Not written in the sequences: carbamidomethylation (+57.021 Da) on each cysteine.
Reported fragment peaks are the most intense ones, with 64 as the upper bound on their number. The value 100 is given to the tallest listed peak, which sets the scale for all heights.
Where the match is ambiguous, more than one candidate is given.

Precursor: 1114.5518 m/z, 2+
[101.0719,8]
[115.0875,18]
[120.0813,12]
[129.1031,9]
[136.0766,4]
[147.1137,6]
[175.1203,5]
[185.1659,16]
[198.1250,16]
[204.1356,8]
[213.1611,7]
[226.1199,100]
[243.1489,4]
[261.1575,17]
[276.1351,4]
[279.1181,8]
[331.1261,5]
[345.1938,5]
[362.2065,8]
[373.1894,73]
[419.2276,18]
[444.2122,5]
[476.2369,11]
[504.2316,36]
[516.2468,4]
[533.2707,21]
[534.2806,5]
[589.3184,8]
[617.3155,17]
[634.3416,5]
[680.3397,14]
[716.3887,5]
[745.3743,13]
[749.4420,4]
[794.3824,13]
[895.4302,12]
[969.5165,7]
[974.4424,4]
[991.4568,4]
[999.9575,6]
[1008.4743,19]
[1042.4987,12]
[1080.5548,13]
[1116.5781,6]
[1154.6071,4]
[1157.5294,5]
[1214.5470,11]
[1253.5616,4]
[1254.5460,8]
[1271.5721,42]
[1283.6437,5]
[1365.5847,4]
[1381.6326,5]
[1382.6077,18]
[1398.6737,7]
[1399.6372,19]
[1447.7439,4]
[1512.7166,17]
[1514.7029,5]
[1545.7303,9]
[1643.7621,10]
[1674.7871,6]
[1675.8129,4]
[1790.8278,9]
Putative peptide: VIPQFMLQGGDFTNFNGTGGK
Chance of being right: 0.99
Chemical formula: C100H150N26O30S | Theoretical neutral mass: 2227.0732 Da | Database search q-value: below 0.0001 | Source protein: Peptidyl-prolyl cis-trans isomerase (CYP1, P22011) | Residues: 54-74 | Measured neutral mass: 2227.089 Da
Ions assigned: immonium Q (101.0719), immonium F (120.0813), y1-H2O (129.1031), y1 (147.1137), a2 (185.1659), int PQ-CO (198.1250), y2 (204.1356), b2 (213.1611), int PQ (226.1199), y3-H2O (243.1489), y3 (261.1575), int QF (276.1351), int FM (279.1181), y4 (362.2065), int PQF (373.1894), y5 (419.2276), int PQFM (504.2316), y6-NH3 (516.2468), y6 (533.2707), int PQFML (617.3155), y7 (680.3397), b6 (716.3887), int PQFMLQ (745.3743), y8 (794.3824), y9 (895.4302), y19-NH3 2+ (999.9575), y19 2+ (1008.4743), y10 (1042.4987), y11 (1157.5294), y12 (1214.5470), y13-H2O (1253.5616), y13-NH3 (1254.5460), y13 (1271.5721), y14-H2O (1381.6326), y14-NH3 (1382.6077), y14 (1399.6372), y15 (1512.7166), y16 (1643.7621), y17 (1790.8278)

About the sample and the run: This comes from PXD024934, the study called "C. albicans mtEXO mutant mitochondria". The sample under study is from Candida albicans. Sample conditions: material: isolated mitochondria; extract: FASP trypsin digest. For digestion, trypsin was used. Instrument and fragmentation method: LTQ Orbitrap Elite, HCD.